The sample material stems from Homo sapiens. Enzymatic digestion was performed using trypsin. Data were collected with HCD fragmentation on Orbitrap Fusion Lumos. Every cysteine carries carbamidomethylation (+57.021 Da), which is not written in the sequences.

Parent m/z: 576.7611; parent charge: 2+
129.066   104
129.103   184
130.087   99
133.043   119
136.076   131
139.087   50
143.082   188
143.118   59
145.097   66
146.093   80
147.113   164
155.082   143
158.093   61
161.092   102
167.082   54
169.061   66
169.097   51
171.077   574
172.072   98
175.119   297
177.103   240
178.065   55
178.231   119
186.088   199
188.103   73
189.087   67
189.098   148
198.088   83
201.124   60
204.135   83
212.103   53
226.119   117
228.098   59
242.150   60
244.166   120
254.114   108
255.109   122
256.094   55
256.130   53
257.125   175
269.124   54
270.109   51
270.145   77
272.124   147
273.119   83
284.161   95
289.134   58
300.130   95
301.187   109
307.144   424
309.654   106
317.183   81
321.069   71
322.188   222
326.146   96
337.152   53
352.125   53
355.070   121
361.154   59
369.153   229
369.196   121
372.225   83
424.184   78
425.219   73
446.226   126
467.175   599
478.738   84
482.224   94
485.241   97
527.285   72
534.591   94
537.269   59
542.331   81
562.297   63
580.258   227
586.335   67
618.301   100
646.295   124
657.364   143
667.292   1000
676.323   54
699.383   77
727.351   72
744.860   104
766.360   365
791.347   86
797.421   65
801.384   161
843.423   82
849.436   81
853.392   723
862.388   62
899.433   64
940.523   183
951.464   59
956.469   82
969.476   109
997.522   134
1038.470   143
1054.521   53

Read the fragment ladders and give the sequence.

Since the precursor at m/z 576.7611 has charge 2+, its neutral mass is 1151.508 Da.

From a start of water plus a proton (19.018), the y ions read from the C-terminal end:
y1 147.113: +128.095 = K
y2 307.144: +160.031 = C(+57.02)
y3 467.175: +160.031 = C(+57.02)
y4 580.258: +113.083 = L/I
y5 667.292: +87.034 = S
y6 766.360: +99.068 = V
y7 853.392: +87.032 = S
y9 1038.470: +185.078 = a mass that would fit A + N, or G + Q
MH+ exceeds the last y ion by 114.04, corresponding to a gap consistent with N, or G + G

The b-ion series, read from the N-terminus, with a start of 1.007 (one proton):
b2 172.072: +171.065 = a mass that would fit G + N
b3 300.130: +128.058 = Q

Given the precursor mass, the b ion at 172.072 and the y ion at 1038.470 break bonds that are 57.02 apart: G

Sequence with mass gaps: (114.04 Da)GQSVSLCCK. L = Leu or Ile.

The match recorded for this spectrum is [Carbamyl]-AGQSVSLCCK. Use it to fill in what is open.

114.04 = [Carbamyl]-A (calculated 114.043)
Its calculated mass is 1151.506 Da, and the precursor gives 1151.508.

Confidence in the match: probable
What each peak is:
mz,ion
129.103,y1-H2O
130.087,y1-NH3
133.043,Imm-C(cam)
147.113,y1
172.072,b2
255.109,internal GQS-H2O
273.119,internal GQS
289.134,y2-H2O
300.130,b3
307.144,y2
361.154,internal SLC
369.153,b4-H2O
467.175,y3
482.224,y8-H2O^2+
580.258,y4
667.292,y5
766.360,y6
853.392,y7
1038.470,y9